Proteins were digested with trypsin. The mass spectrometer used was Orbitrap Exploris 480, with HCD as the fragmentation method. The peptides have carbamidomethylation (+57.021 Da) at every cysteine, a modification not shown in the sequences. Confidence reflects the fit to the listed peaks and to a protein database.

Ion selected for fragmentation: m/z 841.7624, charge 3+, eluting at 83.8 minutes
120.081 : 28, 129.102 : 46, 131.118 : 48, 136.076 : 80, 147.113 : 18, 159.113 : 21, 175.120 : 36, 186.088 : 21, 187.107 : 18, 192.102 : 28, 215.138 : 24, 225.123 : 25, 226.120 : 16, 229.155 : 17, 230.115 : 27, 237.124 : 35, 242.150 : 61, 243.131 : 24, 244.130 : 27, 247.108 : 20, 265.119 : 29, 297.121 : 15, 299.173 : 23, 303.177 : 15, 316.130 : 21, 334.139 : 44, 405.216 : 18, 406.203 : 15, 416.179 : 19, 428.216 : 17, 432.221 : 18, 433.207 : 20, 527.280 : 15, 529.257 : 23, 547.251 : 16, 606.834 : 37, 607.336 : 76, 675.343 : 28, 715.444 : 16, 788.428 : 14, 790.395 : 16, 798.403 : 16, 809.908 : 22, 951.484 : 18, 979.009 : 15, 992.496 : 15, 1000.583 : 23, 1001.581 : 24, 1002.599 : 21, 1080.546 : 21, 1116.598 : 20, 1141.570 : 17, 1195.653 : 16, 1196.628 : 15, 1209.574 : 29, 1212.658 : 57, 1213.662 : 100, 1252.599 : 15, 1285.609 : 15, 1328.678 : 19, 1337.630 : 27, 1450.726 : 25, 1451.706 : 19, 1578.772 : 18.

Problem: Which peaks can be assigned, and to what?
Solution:
ion	m/z
y1+ +R	175.120
y2+ +Q	303.177
y3+ +E	432.221
y4+ +D	547.251
y5+ +K	675.343
y6+ +I	788.428
y7+ +Y	951.484
y8+ +E	1080.546
y9+ +E	1209.574
y10+ +Q	1337.630
y11+ +L	1450.726
y12+ +Q	1578.772
y15++ +EYI	992.496
y18++ +GQL	1141.570
b2+ +LQ	242.150
b3+ +G	299.173
y4-H2O++	265.119
b2-NH3+	225.123
int YIQ	405.216
int GQLE	428.216
imm. Y	136.076

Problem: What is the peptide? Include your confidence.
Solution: LQGQLEYIQLQEEYIKDEQR
Est. probability: 99%

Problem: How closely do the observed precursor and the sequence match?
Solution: The expected m/z is 841.7624, making the error 0.0 ppm.